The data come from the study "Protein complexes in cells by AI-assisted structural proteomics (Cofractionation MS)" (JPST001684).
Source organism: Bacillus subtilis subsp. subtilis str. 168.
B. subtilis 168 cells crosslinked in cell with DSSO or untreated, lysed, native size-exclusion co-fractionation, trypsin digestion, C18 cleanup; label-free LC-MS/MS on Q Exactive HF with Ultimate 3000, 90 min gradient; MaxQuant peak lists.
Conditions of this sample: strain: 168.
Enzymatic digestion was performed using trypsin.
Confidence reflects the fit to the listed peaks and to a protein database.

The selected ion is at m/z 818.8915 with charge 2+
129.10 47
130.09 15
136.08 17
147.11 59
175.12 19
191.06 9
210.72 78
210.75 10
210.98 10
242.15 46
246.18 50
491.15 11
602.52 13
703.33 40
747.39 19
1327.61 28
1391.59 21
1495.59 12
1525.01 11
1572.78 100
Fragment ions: y1-H2O 129.10; y1-NH3 130.09; imm. Y 136.08; y1 147.11; b3 242.15; y2 246.18; b13-CH4SO 1327.61; b13 1391.59
Potential peptides:
1) GAIYEGRPNGM[Oxidation]NDVK (confidence 90%)
Error: +0.6 ppm
Backbone bonds with an ion: 3 of 14
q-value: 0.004
Protein match: Bifunctional malic/malolactic enzyme (ytsJ, O34962)
Position in protein: 218-232
Protein's organism: Bacillus subtilis
Precursor neutral mass: 1635.768 Da
Residues whose order the peaks leave open: G1-I3, Y4-D13